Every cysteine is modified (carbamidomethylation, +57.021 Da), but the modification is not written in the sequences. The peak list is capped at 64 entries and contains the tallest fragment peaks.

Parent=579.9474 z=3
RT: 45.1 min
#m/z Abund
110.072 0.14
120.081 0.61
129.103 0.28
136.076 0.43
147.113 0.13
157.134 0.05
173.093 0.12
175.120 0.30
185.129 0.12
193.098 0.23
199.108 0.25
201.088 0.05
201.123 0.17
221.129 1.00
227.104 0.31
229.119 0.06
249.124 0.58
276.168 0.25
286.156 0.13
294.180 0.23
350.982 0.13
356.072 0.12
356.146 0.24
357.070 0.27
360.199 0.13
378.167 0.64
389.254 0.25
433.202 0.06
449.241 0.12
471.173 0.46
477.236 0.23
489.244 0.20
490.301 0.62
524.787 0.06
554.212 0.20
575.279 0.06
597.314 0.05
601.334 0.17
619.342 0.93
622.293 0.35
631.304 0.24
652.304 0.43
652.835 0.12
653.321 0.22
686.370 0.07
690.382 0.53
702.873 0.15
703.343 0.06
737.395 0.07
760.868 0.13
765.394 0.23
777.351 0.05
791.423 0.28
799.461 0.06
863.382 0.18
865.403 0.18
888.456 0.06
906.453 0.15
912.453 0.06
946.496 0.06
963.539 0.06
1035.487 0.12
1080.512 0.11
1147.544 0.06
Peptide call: TFEVPEEN(+0.98)TAETITR, confident, 99%
Chemical formula: C74H116N18O30; Mass error: +5.7 ppm; Backbone bonds with an ion: 12 of 14; Protein: E3 SUMO-protein ligase ZBED1 (ZBED1, O96006); Location: 235-249; Measured neutral mass: 1736.820 Da
What each peak is: imm. F 120.08, int TA 173.09, y1 175.12, int PE-CO 199.11, int AE 201.09, int EV-CO 201.12, a2 221.13, int PE 227.10, int EV 229.12, b2 249.12, y2 276.17, int PEE 356.15, b3 378.17, y3 389.25, a4 449.24, int PEEN(+0.98) 471.17, b4 477.24, y4 490.30, y5-H2O 601.33, y5 619.34, y11-H2O++ 622.29, y11++ 631.30, y6 690.38, b6 703.34, y7 791.42, y8-H2O 888.46, y8 906.45, y9 1035.49

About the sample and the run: Taxonomy: Homo sapiens. Digestion enzyme: trypsin. Fragmentation mode: HCD.